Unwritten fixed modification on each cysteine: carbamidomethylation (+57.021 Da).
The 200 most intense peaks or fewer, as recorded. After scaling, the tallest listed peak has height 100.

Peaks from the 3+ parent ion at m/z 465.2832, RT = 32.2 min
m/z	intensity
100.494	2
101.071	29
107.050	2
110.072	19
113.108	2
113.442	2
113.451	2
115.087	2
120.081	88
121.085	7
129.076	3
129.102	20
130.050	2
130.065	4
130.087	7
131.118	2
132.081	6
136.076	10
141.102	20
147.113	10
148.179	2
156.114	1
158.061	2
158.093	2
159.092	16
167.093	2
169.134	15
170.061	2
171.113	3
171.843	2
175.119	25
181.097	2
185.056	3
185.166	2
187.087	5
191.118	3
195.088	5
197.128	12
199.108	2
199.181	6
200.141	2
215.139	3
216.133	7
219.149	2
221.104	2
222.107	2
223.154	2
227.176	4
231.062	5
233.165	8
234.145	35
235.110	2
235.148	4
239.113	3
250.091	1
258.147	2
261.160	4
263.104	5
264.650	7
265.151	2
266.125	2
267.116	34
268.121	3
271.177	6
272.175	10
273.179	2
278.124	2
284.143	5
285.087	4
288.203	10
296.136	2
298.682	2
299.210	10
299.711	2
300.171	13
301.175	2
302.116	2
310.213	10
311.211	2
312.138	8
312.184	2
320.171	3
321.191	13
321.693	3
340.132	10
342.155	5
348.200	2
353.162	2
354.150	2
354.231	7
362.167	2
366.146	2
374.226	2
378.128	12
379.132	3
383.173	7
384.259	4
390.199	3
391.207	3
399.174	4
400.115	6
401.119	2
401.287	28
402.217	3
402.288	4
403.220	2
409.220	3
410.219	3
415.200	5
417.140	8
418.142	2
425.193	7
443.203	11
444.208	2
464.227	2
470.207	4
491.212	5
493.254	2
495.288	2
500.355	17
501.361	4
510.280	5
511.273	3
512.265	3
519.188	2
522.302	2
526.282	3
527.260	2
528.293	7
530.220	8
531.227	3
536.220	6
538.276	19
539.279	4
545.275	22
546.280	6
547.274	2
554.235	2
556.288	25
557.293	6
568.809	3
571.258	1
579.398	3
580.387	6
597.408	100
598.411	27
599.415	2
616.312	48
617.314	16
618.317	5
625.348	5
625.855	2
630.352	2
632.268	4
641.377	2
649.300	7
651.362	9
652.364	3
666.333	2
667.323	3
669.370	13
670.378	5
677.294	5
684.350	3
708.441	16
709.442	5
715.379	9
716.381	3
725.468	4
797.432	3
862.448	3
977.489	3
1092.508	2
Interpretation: FGHTLIQPVLLR (prob. 0.99)
Modified residues: none
Elemental formula: C66H108N18O15
Precursor mass error: +2.6 ppm
Share of listed intensity explained: 49%
Bonds covered: 9 of 11
Organism: Trichuris suis
Precursor neutral mass: 1392.828 Da
Explained peaks: imm. Q (101.071), imm. H (110.072), imm. F (120.081), imm. F isotope (121.085), y1-NH3 (158.093), int GH-CO (167.093), int PV-CO (169.134), y1 (175.119), b2-H2O (187.087), int GH (195.088), int PV (197.128), int LI-CO (199.181), int TL (215.139), int HT-H2O (221.104), int LI (227.176), int HT (239.113), y2-NH3 (271.177), int GHT-H2O (278.124), y2 (288.203), int GHT (296.136), y5²⁺ (299.210), y5²⁺ isotope (299.711), int PVL (310.213), b3 (342.155), y3-NH3 (384.259), y3 (401.287), y3 isotope (402.288), int GHTL (409.220), b4-H2O (425.193), b4 (443.203), b4 isotope (444.208), y4 (500.355), y4 isotope (501.361), a5 (528.293), b5-H2O (538.276), b5-H2O isotope (539.279), b5 (556.288), b5 isotope (557.293), y5-NH3 (580.387), y5 (597.408), y5 isotope (598.411), y5 2nd isotope (599.415), a6 (641.377), b6-H2O (651.362), b6-H2O isotope (652.364), b6 (669.370), b6 isotope (670.378), y6-NH3 (708.441), y6-NH3 isotope (709.442), y6 (725.468), b7 (797.432)

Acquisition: Organism of origin: Trichuris suis. The enzyme used for digestion was trypsin. Recorded on Q Exactive.